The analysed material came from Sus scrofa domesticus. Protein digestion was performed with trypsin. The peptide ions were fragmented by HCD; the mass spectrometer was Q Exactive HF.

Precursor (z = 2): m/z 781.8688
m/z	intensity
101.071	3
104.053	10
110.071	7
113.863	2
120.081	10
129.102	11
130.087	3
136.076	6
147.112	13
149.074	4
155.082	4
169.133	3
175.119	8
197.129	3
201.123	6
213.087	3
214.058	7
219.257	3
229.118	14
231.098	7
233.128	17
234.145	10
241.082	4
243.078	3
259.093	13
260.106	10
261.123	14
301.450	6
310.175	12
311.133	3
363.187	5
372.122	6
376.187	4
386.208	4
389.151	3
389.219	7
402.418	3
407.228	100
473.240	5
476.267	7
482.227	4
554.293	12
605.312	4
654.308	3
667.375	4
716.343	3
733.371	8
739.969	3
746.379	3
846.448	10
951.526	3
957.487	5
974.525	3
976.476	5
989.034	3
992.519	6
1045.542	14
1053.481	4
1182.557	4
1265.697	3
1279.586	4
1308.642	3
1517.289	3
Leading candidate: EEMQAQLQELESK
Est. probability: 99%
Chemical formula: C64H107N17O26S | Theoretical neutral mass: 1561.7294 Da | Mass error: -4.1 ppm | Share of listed intensity explained: 31% | Bonds covered: 10 of 12 | Protein match: Sad1 and UNC84 domain containing 2 (SUN2, A0A0B8RT38) | Protein's organism: Sus scrofa | Neutral mass: 1561.723 Da | Order taken from the database: M3-Q4
Assigned peaks:
ion	m/z
imm Q	101.071
imm M	104.053
y1-18	129.102
y1-17	130.087
y1	147.112
a2	231.098
y2	234.145
b2-18	241.082
b2	259.093
y3	363.187
b3-18	372.122
int EMQ	389.151
y4	476.267
y5	605.312
y6-17	716.343
y6	733.371
y7	846.448
y8-17	957.487
y8	974.525
y9	1045.542
b10-18	1182.557